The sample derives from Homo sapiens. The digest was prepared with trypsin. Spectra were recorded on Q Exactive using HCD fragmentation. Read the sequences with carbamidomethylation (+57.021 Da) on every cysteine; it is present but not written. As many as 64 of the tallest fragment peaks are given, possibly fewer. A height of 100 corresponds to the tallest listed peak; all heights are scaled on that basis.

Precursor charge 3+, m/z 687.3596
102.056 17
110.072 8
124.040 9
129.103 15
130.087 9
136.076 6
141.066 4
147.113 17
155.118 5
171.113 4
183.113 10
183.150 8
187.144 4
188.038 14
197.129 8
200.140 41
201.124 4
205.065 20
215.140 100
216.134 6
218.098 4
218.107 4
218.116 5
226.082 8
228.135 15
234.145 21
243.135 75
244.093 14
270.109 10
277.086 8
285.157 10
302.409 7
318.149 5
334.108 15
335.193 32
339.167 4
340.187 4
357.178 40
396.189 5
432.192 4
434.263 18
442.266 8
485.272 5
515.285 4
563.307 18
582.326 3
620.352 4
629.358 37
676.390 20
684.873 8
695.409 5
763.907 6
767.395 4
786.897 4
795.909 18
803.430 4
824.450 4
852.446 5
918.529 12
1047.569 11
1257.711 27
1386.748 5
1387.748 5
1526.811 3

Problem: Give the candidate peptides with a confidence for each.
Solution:
1) LENIGM(+15.99)EPLEK(+114.04)LEVTSK [0.99]

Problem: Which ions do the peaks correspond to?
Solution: 102.056 -> imm. E, 129.103 -> y1-H2O, 130.087 -> y1-NH3, 147.113 -> y1, 171.113 -> internal IG, 183.113 -> internal VT-H2O, 200.140 -> internal NI-CO, 201.124 -> internal VT, 205.065 -> internal GM(+15.99), 215.140 -> a2, 216.134 -> y2-H2O, 226.082 -> internal EN-H2O, 228.135 -> internal NI, 234.145 -> y2, 243.135 -> b2, 244.093 -> internal EN, 277.086 -> internal M(+15.99)E, 285.157 -> internal NIG, 318.149 -> internal IGM(+15.99), 334.108 -> internal GM(+15.99)E, 335.193 -> y3, 339.167 -> b3-H2O, 340.187 -> internal EPL, 357.178 -> b3, 432.192 -> internal NIGM(+15.99), 434.263 -> y4, 485.272 -> internal LEK(+114.04), 515.285 -> y8-H2O^2, 563.307 -> y5, 582.326 -> internal PLEK(+114.04), 620.352 -> y10-H2O^2, 629.358 -> y10^2, 676.390 -> y6, 684.873 -> y11-H2O^2, 695.409 -> internal PLEK(+114.04)L, 763.907 -> y13-CH4SO^2, 767.395 -> y12^2, 786.897 -> y13-H2O^2, 795.909 -> y13^2, 824.450 -> internal PLEK(+114.04)LE, 852.446 -> y14^2, 918.529 -> y7, 1047.569 -> y8, 1257.711 -> y10, 1386.748 -> y11, 1387.748 -> y11 M+1, 1526.811 -> y13-CH4SO

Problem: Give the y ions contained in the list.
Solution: y1, y2, y3, y4, y5, y6, y7, y8, y10, y11, y12, y13 and y14.

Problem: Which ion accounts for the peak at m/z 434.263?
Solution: m/z 434.263, ion y4, the last 4 residues (VTSK), charge 1+.

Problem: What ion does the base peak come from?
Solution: At m/z 215.140: a2, corresponding to the first 2 residues (LE), charge 1+, minus CO.